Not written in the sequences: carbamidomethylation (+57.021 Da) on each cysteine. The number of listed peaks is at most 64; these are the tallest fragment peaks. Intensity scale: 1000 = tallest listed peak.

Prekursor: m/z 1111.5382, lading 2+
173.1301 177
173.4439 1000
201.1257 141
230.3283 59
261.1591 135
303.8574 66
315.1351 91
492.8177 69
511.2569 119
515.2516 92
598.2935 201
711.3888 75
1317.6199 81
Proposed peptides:
1) TVENAFDKSYNELLSSYNK | 90%
Formula: C98H148N24O35 | Theoretical neutral mass: 2221.0539 Da | Error: +3.6 ppm | Bond coverage: 5 of 18 | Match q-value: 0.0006 | Precursor neutral mass: 2221.062 Da
Assignments:
173.1301 177 <a2>
173.4439 1000 <unassigned>
201.1257 141 <b2>
230.3283 59 <unassigned>
261.1591 135 <y2>
303.8574 66 <unassigned>
315.1351 91 <internal ENA>
492.8177 69 <unassigned>
511.2569 119 <y4>
515.2516 92 <b5>
598.2935 201 <y5>
711.3888 75 <unassigned>
1317.6199 81 <unassigned>

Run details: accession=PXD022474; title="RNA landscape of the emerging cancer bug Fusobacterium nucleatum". Source organism: Fusobacterium nucleatum subsp. nucleatum ATCC 23726. Digest: trypsin. Precursors were fragmented using HCD; instrument: Orbitrap Fusion.